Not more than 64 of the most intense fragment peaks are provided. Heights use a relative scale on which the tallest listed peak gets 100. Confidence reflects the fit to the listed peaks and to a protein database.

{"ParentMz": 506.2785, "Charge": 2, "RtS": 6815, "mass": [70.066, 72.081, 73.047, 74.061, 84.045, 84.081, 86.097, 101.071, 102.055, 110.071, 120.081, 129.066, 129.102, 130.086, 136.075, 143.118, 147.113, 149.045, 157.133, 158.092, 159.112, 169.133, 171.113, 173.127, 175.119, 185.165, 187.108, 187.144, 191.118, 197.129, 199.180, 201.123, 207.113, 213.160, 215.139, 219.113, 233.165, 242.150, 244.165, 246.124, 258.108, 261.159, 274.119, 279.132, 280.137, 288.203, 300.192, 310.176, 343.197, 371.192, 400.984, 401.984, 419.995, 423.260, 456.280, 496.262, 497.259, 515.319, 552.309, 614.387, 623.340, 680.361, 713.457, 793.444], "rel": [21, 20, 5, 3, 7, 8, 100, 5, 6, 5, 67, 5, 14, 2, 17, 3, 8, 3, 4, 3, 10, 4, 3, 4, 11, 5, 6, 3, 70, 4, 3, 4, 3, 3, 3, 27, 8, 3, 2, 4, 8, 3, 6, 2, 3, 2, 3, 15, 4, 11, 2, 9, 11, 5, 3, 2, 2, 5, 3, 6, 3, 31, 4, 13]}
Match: AFIGAEIYK (confident)
Chemical formula: C49H74N10O13 | Precursor error: -1.2 ppm | Backbone bonds with an ion: 6 of 8 | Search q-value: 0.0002 | Precursor neutral mass: 1010.542 Da | Order not shown by the fragments: A1-F2, A5-E6
Peak labels:
m/z 147.11: y1
m/z 310.18: y2
m/z 423.26: y3
m/z 623.34: y5
m/z 680.36: y6
m/z 793.44: y7
m/z 219.11: b2
m/z 129.10: y1-H2O
m/z 130.09: y1-NH3
m/z 191.12: a2
m/z 101.07: internal GA-CO
m/z 129.07: internal GA
m/z 143.12: internal IG-CO
m/z 171.11: internal IG
m/z 233.17: internal FI-CO
m/z 242.15: internal IGA
m/z 258.11: internal GAE
m/z 261.16: internal FI
m/z 371.19: internal IGAE
m/z 84.05: imm. E-H2O
m/z 84.08: imm. K-NH3
m/z 86.10: imm. L/I
m/z 102.06: imm. E
m/z 120.08: imm. F
m/z 136.08: imm. Y

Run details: The sample: organism: cyanobacterial consortium (Candidatus Phormidium alkaliphilum with heterotrophic bacteria); material: cell pellet; treatment: 13C-bicarbonate (2% 13C); setting: stirred photobioreactor, 16:8 h light:dark. Digestion enzyme: trypsin. The instrument in this experiment was Q Exactive; ions were fragmented by HCD.